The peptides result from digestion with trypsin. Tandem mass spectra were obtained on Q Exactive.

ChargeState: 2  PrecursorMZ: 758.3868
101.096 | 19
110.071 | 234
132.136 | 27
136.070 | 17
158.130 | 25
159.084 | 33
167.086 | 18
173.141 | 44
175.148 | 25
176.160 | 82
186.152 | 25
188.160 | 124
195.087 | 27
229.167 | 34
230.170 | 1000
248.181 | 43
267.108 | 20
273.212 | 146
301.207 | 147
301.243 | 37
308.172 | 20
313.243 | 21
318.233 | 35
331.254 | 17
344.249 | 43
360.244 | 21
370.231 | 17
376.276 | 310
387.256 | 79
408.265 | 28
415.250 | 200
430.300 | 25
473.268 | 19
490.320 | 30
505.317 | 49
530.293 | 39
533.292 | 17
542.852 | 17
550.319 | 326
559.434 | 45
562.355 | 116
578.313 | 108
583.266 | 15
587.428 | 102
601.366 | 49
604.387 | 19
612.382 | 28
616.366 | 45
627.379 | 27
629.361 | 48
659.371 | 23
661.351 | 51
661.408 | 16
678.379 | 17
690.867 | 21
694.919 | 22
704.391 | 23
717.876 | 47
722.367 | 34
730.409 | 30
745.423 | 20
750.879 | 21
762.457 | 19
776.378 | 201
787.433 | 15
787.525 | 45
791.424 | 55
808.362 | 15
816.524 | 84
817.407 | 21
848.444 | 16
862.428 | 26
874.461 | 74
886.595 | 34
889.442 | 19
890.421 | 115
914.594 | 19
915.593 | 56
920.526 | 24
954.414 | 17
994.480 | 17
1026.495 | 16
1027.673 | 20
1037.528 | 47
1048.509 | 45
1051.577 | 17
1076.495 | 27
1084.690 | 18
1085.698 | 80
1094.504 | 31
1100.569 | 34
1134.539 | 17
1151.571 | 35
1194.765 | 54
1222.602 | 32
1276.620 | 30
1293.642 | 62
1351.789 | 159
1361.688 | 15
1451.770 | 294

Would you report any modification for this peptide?
Yes, the peptide is modified: a TMT 6/10/11-plex tag on the N-terminus, oxidation on M4 and a TMT 6/10/11-plex tag on K8.

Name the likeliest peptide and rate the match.
[TMT6plex]-ANYM[Oxidation]DNWK[TMT6plex] (99%)

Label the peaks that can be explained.
y1 = 376.276, y2 = 562.355, y4 = 791.424, b1 = 301.207, b2 = 415.250, b3 = 578.313, b6 = 954.414, y3-NH3 = 659.371, y5-CH4SO = 874.461, y6-CH4SO = 1037.528, y7-CH4SO = 1151.571, b4-CH4SO = 661.351, b5-CH4SO = 776.378, b6-CH4SO = 890.421, b7-CH4SO = 1076.495, a1 = 273.212, a2 = 387.256, a3 = 550.319, whole tag = 230.170

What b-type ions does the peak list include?
b1, b2, b3 and b6.